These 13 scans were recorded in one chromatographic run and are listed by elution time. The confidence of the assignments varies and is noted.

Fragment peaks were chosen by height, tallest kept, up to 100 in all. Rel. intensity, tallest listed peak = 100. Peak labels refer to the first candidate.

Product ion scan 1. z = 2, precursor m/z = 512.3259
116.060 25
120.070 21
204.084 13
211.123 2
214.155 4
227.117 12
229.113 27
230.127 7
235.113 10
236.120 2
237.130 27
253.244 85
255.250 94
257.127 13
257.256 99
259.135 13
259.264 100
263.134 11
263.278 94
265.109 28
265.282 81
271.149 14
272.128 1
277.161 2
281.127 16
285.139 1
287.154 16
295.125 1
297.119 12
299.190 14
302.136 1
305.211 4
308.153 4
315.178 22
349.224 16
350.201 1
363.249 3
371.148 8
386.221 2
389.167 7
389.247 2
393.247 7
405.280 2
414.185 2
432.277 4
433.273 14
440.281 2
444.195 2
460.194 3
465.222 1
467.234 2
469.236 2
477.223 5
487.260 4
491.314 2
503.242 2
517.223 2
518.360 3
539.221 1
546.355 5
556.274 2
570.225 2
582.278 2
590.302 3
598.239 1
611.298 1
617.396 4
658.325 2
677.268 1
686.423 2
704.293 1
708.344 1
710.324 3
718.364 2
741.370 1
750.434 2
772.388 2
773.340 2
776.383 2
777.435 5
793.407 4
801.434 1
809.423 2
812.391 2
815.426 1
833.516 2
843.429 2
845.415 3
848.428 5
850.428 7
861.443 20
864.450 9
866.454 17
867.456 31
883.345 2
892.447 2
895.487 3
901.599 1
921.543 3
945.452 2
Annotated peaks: none
Best match: no peptide assigned

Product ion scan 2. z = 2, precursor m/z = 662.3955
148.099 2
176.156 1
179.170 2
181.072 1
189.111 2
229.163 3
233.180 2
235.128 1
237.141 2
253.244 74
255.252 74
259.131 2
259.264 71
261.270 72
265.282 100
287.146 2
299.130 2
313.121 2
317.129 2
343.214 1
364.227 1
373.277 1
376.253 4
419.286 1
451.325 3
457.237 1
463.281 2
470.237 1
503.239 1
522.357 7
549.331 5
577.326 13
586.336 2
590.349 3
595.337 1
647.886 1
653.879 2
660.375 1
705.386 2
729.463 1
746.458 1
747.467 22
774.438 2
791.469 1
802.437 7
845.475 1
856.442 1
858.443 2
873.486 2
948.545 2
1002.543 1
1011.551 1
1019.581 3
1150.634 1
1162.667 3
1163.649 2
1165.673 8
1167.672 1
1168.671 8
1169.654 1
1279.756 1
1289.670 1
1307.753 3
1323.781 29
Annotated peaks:
451.325  y1 +K[TMTpro]
522.357  y2 +A
747.467  y4 +PQ
948.545  y6 +SN
376.253  b1 +[TMTpro]-A
463.281  b2 +S
577.326  b3 +N
802.437  b5 +PQ
729.463  y4-H2O
856.442  b6-NH3
549.331  a3
774.438  a5
653.879  p-NH3(2+)
1323.781  p
Best match: [TMTpro]-ASNPQAK[TMTpro] 0.50

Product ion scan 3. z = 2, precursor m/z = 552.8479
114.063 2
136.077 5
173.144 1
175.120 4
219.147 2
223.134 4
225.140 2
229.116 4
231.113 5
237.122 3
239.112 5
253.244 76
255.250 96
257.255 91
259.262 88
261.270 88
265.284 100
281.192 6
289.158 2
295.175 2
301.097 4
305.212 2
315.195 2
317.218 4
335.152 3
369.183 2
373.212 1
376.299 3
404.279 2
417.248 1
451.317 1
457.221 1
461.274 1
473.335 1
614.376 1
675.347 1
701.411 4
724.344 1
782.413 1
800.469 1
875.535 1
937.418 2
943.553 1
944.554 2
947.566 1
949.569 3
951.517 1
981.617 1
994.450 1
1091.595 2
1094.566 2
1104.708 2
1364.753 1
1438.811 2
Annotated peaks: none
Best match: unknown

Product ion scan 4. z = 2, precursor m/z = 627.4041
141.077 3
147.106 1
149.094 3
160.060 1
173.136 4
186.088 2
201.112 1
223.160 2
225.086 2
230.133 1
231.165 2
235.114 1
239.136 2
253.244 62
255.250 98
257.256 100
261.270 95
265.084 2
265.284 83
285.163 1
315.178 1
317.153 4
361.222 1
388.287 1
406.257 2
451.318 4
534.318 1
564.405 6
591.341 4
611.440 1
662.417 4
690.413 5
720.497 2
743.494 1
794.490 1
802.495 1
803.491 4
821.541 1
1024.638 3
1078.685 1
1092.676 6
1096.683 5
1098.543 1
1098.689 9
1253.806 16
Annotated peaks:
451.318  y1 +K[TMTpro]
564.405  y2 +L
821.541  y5 +ASV
591.341  b4
690.413  b5 +V
803.491  b6 +L
662.417  a5
1253.806  p
Best match: [TMTpro]-AGASVLK[TMTpro] 0.60

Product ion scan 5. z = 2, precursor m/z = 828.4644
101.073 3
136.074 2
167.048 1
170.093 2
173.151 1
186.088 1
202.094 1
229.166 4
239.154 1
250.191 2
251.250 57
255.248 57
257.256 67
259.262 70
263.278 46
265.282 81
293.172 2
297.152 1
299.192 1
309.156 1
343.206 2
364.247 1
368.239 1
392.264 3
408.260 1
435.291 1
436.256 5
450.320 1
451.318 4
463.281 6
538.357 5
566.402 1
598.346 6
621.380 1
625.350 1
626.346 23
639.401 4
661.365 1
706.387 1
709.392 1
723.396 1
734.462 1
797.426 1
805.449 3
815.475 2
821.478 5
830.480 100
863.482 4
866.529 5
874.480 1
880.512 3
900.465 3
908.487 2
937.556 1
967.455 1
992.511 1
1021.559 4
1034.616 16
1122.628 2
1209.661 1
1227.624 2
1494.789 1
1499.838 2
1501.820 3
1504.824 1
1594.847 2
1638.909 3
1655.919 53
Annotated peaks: none
Best match: unidentified

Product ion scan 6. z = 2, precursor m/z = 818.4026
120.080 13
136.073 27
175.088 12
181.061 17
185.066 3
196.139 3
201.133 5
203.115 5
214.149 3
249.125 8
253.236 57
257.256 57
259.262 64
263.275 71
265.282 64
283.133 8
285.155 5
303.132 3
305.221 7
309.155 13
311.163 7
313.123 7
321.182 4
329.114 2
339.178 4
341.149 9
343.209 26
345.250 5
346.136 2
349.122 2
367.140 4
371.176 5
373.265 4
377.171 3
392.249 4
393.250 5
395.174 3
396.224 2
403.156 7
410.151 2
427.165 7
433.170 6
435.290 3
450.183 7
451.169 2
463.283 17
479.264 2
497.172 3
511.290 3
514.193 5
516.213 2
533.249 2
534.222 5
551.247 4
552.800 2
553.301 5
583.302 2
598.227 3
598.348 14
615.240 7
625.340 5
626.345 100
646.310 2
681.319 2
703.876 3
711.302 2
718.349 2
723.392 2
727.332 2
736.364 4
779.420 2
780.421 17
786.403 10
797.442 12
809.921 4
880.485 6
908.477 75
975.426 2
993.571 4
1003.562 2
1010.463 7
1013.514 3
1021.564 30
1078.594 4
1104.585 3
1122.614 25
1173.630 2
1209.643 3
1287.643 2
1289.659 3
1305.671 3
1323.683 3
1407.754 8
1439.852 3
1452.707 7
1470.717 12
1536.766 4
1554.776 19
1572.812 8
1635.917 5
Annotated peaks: none
Best match: not identified

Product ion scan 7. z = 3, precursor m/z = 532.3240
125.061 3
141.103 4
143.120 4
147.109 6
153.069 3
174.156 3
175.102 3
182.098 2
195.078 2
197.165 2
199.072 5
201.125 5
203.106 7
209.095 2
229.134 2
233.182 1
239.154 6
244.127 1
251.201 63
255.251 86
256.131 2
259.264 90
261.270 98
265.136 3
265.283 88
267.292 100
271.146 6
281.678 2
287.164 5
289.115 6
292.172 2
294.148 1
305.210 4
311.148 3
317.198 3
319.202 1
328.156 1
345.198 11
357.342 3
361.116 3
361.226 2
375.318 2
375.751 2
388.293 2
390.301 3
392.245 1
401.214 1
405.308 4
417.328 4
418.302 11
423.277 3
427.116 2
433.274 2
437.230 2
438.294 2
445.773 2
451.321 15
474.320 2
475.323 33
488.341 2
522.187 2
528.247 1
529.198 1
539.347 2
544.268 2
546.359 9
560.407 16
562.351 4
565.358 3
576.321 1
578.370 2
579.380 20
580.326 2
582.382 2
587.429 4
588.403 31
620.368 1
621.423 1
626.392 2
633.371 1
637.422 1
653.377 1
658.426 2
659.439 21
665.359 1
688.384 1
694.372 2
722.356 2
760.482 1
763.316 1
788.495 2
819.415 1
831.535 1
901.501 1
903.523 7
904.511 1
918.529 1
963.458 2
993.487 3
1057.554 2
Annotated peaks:
451.321  y1 +K[TMTpro]
579.380  y2 +Q
433.274  b1 +[TMTpro]-Q
546.359  b2 +L
659.439  b3 +L
562.351  y2-NH3
281.678  y2-NH3(2+)
918.529  y5-H2O
Best match: [TMTpro]-QLLEDLQK[TMTpro] 0.85
Residues the ladder does not order: E4-L6

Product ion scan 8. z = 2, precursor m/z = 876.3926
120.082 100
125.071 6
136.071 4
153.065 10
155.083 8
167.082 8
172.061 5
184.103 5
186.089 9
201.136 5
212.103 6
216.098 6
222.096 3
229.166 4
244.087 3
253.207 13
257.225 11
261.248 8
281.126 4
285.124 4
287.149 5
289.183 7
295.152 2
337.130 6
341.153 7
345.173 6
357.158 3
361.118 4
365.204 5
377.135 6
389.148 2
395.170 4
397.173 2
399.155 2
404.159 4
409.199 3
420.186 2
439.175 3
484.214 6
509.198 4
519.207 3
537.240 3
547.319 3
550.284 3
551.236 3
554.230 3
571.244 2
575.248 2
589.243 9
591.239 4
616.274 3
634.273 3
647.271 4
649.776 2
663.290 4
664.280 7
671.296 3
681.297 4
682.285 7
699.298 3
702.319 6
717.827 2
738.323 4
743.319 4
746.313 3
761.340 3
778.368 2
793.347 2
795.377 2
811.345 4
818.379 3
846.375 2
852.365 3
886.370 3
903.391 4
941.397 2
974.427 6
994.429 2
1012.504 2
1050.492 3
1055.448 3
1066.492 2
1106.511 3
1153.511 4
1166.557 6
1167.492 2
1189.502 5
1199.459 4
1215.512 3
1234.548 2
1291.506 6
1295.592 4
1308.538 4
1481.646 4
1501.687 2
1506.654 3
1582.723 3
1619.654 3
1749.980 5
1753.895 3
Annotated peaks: none
Best match: unknown

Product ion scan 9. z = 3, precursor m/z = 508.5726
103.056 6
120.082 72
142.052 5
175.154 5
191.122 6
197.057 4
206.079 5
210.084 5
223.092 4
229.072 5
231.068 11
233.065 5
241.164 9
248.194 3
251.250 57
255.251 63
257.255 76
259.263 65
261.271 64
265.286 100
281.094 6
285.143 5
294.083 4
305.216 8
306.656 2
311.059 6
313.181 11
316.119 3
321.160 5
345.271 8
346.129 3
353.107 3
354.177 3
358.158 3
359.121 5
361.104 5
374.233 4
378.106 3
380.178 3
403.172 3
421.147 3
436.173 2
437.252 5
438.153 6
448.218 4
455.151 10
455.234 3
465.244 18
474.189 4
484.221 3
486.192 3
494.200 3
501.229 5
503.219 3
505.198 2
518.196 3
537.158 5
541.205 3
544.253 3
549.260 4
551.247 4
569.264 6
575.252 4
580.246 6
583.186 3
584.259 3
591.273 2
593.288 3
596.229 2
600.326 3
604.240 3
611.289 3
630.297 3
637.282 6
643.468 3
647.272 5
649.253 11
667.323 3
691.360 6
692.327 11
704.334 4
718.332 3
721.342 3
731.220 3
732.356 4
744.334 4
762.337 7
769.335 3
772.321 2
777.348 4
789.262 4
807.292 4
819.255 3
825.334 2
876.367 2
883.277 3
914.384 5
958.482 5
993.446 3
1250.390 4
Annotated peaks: none
Best match: no confident match

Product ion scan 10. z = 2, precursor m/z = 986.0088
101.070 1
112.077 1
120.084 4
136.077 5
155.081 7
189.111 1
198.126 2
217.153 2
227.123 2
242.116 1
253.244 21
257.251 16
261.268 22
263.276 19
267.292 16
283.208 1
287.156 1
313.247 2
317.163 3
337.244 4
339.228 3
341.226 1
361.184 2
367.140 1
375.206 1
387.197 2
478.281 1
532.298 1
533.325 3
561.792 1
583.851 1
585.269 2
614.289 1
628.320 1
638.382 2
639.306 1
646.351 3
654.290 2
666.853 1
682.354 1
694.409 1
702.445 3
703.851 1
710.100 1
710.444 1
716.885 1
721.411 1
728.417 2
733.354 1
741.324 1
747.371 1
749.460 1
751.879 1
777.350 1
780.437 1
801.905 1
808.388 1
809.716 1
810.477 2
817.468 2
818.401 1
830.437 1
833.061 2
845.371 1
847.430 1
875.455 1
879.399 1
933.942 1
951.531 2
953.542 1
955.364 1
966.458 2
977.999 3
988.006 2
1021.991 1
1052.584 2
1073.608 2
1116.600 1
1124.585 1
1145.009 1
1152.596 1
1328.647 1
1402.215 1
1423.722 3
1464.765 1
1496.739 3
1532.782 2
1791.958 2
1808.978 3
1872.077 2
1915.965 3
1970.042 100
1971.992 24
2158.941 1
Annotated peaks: none
Best match: no reliable match

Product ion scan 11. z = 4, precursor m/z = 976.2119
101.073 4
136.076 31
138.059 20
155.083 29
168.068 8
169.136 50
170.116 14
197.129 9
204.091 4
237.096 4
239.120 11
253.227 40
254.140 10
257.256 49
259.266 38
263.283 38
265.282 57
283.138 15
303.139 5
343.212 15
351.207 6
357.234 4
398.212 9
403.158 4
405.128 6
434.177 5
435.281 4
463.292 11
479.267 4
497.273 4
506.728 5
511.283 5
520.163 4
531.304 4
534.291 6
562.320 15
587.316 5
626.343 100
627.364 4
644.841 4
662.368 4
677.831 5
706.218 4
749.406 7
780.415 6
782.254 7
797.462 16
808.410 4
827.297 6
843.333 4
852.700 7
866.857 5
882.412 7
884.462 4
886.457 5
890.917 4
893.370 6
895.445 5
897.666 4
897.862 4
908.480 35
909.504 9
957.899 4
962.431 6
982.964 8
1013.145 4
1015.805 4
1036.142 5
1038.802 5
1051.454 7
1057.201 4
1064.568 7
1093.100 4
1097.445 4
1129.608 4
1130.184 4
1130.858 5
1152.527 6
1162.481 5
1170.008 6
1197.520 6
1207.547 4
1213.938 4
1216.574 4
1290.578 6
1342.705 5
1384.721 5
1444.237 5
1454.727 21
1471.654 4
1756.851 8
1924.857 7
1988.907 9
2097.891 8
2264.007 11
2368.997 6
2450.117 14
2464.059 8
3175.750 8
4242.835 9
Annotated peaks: none
Best match: no confident match

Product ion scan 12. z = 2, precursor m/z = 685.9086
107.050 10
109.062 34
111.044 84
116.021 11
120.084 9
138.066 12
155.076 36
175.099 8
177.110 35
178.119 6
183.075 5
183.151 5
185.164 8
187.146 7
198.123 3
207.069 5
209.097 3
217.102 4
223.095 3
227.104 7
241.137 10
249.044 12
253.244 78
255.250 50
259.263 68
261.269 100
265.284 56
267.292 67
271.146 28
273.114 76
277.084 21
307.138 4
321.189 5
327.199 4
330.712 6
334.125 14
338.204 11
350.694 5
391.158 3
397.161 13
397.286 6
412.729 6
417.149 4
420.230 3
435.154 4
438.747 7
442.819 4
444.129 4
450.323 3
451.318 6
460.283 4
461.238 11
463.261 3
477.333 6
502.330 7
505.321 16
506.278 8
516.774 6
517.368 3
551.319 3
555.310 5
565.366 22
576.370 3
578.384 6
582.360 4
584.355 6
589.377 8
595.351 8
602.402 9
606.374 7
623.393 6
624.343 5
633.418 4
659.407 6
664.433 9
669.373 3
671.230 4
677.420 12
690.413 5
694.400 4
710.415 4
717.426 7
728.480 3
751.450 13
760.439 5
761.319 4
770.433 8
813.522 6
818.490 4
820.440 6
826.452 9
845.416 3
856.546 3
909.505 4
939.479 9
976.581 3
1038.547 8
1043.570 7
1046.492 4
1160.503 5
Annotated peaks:
451.318  y1 +K[TMTpro]
565.366  y2 +N
694.400  y3 +E
505.321  b2 +[TMTpro]-IS
606.374  b3 +T
677.420  b4 +A
659.407  b4-H2O
477.333  a2
578.384  a3
Best match: [TMTpro]-ISTAENK[TMTpro] 0.40

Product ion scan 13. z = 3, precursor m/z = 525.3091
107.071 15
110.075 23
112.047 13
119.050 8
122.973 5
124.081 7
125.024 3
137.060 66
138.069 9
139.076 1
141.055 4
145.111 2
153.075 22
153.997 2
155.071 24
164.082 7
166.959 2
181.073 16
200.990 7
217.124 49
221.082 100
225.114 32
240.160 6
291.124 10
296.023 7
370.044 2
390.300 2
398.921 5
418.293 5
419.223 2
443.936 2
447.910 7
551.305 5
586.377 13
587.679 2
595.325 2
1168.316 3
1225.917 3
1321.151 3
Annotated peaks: none
Best match: no peptide assigned

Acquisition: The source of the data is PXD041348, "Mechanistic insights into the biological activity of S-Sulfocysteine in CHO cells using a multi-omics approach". The sample is from Cricetulus griseus. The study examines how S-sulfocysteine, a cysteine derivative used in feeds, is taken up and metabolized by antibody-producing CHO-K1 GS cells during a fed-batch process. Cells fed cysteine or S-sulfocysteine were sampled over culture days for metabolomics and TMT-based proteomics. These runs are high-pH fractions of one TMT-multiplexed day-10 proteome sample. Enzymatic digestion was performed using trypsin. Recorded on timsTOF Pro.